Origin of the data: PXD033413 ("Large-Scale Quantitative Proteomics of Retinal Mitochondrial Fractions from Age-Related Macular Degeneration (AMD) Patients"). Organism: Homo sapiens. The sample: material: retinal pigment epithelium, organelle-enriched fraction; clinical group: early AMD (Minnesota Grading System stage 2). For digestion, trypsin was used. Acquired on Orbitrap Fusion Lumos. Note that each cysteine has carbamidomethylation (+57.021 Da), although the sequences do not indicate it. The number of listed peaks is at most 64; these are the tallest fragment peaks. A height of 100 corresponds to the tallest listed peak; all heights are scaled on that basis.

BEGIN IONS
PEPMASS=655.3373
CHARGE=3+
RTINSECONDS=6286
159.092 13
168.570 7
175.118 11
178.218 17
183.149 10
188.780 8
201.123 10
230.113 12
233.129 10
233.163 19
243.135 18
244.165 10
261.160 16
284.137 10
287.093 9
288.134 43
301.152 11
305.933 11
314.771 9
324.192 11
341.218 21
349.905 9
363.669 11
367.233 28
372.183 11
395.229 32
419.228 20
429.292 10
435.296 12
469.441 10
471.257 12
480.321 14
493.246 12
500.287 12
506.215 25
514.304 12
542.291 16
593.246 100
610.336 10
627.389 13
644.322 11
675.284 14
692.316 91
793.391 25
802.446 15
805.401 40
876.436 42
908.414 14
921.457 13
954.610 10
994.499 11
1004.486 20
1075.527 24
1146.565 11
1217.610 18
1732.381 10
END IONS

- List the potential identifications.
  1. GTFLVTQAAAQALVSNGCR (secure, 99%)

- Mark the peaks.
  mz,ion
175.118,y1
506.215,y4
593.246,y5
692.316,y6
805.401,y7
876.436,y8
1004.486,y9
1075.527,y10
1146.565,y11
1217.610,y12
419.228,b4
675.284,y6-NH3
288.134,b3-H2O
500.287,b5-H2O
201.123,VT internal
230.113,TQ internal
233.163,FL-CO internal
261.160,FL internal
301.152,TQA internal

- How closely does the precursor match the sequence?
  From the calculated m/z, 655.3388, an error of -2.3 ppm follows.

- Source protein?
  (3R)-3-hydroxyacyl-CoA dehydrogenase (HSD17B8, Q92506), residues 130 to 148.

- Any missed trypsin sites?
  Missed cleavages: none.

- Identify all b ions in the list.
  b4.